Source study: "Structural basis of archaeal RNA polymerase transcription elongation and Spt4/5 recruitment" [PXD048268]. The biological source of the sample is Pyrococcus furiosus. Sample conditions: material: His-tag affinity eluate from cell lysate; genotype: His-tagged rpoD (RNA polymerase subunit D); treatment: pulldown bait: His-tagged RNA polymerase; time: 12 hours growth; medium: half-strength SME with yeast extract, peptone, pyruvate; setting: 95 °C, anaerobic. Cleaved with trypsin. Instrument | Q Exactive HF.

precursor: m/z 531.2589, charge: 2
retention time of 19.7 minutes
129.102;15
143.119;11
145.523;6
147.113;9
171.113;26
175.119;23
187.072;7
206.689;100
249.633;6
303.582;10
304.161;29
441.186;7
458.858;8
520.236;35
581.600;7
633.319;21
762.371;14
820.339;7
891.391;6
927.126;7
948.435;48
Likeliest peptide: LGEELSEER - high
Modified residues: none; Formula: C43H72N12O19; Theoretical neutral mass: 1060.5037 Da; Explained intensity: 53%; Cleavages seen: 7 of 8; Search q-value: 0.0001; Taxon: Pyrococcus furiosus; Order taken from the database: S6-E7
Ions assigned:
143.119 → a2
171.113 → b2
175.119 → y1
187.072 → int. GE
304.161 → y2
520.236 → y4
633.319 → y5
762.371 → y6
948.435 → y8